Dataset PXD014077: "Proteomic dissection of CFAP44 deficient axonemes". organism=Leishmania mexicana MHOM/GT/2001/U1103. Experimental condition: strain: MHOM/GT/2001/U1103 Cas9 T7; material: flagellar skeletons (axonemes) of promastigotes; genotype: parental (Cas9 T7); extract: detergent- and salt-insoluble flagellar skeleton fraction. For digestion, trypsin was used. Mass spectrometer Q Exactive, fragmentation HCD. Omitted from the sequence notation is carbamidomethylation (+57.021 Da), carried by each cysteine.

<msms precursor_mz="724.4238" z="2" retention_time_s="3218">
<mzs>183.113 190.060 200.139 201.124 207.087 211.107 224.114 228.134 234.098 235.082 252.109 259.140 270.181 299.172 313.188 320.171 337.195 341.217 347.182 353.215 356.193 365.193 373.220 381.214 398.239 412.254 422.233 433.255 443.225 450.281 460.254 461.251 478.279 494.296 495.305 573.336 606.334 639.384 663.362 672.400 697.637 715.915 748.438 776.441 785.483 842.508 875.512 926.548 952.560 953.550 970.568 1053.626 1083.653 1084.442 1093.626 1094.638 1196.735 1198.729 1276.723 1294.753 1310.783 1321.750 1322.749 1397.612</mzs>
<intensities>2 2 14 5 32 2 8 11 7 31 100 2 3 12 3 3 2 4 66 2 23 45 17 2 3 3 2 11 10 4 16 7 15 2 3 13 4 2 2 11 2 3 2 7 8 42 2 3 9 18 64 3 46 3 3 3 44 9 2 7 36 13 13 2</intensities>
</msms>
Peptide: HNLIQGLVLSPTR (0.99)
Molecular formula: C64H110N20O18
Calculated monoisotopic mass: 1446.8307 Da
Share of listed intensity explained: 85%
Bond coverage: 10 of 12
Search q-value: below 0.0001
Source protein: Probable eukaryotic initiation factor 4A (LMXM_01_0770, E9AJG4)
Organism: Leishmania mexicana
Explained peaks: int. LS-H2O (183.113), int. NL-CO (200.139), int. LS (201.124), a2 (224.114), int. NL (228.134), b2-H2O (234.098), b2-NH3 (235.082), b2 (252.109), y2-NH3 (259.140), int. GLV (270.181), int. IQG (299.172), a3 (337.195), int. NLI (341.217), b3-H2O (347.182), y3-NH3 (356.193), b3 (365.193), y3 (373.220), int. QGLV (398.239), int. LIQG (412.254), y4-NH3 (443.225), a4 (450.281), y4 (460.254), b4-NH3 (461.251), b4 (478.279), y5 (573.336), b5 (606.334), b6 (663.362), y6 (672.400), parent-NH3²⁺ (715.915), b7 (776.441), y7 (785.483), y8 (842.508), b8 (875.512), y9-H2O (952.560), y9-NH3 (953.550), y9 (970.568), y10 (1083.653), y11 (1196.735), y12 (1310.783)